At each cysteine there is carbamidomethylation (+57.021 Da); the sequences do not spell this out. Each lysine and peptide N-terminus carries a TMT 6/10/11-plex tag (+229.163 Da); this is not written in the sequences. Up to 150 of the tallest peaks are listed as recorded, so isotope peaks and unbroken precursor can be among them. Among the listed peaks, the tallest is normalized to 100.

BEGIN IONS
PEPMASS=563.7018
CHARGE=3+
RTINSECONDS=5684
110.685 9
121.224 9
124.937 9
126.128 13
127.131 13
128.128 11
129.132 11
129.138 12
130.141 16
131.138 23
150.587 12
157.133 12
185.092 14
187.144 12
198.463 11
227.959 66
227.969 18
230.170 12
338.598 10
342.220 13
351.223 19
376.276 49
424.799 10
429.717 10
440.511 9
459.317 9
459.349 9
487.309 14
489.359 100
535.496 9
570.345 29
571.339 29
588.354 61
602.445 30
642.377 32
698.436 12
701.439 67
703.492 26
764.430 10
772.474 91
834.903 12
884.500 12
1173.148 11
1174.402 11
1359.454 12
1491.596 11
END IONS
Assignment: SVATLAITTLLK
P(correct): 99%
Other possibilities: nothing close
PTMs: only the fixed ones
Formula: C72[13C]8H143N15[15N]2O21
Share of listed intensity explained: 59%
Peak identities: 126.128 = tag reporter; 127.131 = tag reporter; 128.128 = tag reporter; 129.132 = tag reporter; 129.138 = tag reporter; 130.141 = tag reporter; 131.138 = tag reporter; 230.170 = whole tag; 376.276 = y1; 459.317 = y6 2+; 487.309 = b3; 489.359 = y2; 570.345 = b4-H2O; 588.354 = b4; 602.445 = y3; 701.439 = b5; 703.492 = y4; 772.474 = b6

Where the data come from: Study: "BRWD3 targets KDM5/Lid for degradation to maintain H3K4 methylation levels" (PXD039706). The sample was taken from Drosophila melanogaster. Sample conditions: material: embryos; time: 18-24 h after egg laying; extract: anti-HA immunoprecipitation; mixed conditions: BRWD3-HA IP and Oregon-R control IP, 3 replicates each. The digesting enzyme was trypsin. Acquired on Orbitrap Fusion with HCD.